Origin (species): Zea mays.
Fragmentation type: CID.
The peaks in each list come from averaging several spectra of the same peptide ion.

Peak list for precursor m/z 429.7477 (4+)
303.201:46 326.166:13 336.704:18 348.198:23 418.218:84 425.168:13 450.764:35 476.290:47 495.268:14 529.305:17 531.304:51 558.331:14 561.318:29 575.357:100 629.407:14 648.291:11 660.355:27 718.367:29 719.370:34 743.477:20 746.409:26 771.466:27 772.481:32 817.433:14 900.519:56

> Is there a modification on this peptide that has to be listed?
Yes. To be listed: deamidation on N13.

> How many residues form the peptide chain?
It has 16 residues.

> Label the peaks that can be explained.
303.201 y3 +GVK, 418.218 y4 +N(deam), 531.304 y5 +I, 660.355 y6 +E, 476.290 b4, 575.357 b5 +V, 336.704 b6^2 +P, 771.466 b7 +V, 900.519 b8 +E, 450.764 b8^2, 558.331 b5-NH3, 743.477 a7, 326.166 int(PVE), 348.198 int(PIH)

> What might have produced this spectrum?
KPIHVPVEVGEIN(deam)GVK
Confidence in the match: high

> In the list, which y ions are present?
y3, y4, y5 and y6.

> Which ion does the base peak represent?
Ion: b5. m/z: 575.357. Corresponds to the first 5 residues (KPIHV), charge 1+.